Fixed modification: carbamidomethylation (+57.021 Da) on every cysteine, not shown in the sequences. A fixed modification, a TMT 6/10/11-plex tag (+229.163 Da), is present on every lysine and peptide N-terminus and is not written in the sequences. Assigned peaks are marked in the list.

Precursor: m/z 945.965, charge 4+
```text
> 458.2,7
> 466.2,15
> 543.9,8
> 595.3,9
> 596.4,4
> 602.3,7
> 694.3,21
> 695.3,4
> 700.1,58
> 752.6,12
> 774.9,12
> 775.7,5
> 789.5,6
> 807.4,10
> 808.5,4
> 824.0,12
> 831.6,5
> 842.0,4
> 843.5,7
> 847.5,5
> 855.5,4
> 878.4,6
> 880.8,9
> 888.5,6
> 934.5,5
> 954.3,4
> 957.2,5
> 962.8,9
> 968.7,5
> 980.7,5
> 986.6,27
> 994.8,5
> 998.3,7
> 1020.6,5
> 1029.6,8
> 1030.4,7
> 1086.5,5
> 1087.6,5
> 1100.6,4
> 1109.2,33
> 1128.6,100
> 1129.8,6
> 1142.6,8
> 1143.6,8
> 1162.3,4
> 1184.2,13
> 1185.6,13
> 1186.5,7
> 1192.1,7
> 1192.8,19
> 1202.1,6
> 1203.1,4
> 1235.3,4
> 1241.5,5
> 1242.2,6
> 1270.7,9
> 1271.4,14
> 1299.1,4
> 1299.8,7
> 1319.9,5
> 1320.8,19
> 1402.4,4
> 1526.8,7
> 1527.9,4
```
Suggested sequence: no confident match
Observed mass: 3779.831 Da

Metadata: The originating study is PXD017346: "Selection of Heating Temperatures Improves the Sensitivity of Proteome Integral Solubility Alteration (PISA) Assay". Taxon: Homo sapiens. The study evaluates how the choice of heating temperatures affects the sensitivity of the proteome integral solubility alteration (PISA) thermal shift assay. Human cell line lysate was treated with a ligand (here 10 mM NAD) or control, heated at selected temperatures (52 and 54 °C), and the soluble fractions were compared by TMT-based quantitative proteomics. Experimental condition: material: cell line lysate. Proteolytic enzyme: trypsin. Peptides were fragmented with CID and the spectra were recorded on Orbitrap Fusion. Fragment masses are of low resolution, good to about 0.5 m/z.